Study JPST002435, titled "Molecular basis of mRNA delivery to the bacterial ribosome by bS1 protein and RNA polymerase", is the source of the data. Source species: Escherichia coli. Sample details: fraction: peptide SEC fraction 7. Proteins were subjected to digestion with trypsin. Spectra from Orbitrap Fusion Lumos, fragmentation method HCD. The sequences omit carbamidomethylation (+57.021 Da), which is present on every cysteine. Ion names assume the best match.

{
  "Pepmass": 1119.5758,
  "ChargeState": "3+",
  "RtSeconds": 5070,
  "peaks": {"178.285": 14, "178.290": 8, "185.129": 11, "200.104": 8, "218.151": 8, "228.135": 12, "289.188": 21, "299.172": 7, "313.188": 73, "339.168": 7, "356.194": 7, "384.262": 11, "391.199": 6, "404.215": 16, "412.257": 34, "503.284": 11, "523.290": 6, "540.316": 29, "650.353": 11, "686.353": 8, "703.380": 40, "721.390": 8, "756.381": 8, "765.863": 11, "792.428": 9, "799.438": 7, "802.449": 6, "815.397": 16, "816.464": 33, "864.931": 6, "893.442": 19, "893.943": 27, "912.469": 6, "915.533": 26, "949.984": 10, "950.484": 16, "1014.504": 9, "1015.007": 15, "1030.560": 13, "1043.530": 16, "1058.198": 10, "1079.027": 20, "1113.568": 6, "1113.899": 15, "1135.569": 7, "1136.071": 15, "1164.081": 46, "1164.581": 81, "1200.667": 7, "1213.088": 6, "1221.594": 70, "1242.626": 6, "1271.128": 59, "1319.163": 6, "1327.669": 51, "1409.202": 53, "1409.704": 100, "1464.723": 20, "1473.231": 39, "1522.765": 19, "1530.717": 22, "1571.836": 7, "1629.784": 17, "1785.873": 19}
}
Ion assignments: none
Leading candidate: no peptide assigned